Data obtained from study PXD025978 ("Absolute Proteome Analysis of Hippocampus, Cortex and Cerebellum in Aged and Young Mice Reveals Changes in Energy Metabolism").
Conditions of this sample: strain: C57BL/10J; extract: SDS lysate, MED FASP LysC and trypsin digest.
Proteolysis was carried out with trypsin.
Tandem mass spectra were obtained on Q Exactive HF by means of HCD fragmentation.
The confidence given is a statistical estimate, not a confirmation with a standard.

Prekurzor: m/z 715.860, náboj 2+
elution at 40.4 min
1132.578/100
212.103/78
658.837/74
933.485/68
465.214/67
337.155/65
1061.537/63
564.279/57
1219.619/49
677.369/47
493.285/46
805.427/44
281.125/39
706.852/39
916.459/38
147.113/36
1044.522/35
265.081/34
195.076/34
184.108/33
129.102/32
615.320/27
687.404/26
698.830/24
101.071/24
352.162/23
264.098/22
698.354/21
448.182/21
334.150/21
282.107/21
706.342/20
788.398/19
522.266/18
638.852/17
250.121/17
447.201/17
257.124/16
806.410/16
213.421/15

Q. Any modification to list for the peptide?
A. No, none to report.

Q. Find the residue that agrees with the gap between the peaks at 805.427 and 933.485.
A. Subtraction gives 128.058, which matches the residue mass of glutamine (Q) (128.059).

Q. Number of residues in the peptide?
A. The peptide has 13 residues.

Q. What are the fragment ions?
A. 147.113 -> y1+, 250.121 -> y2+, 337.155 -> y3+, 465.214 -> y4+, 564.279 -> y5+, 677.369 -> y6+, 805.427 -> y7+, 933.485 -> y8+, 1061.537 -> y9+, 1132.578 -> y10+, 1219.619 -> y11+, 658.837 -> y12++, 212.103 -> b2+, 129.102 -> y1-H2O+, 447.201 -> y4-H2O+, 448.182 -> y4-NH3+, 788.398 -> y7-NH3+, 916.459 -> y8-NH3+, 1044.522 -> y9-NH3+, 522.266 -> y9-H2O++, 195.076 -> b2-NH3+, 281.125 -> b3-H2O+, 282.107 -> b3-NH3+, 352.162 -> b4-H2O+, 184.108 -> a2+, 706.852 -> p-H2O++, 257.124 -> internal QQ, 101.071 -> Imm-Q

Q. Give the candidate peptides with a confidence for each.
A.
  NPSAQQQLVQSCK, confident, 99%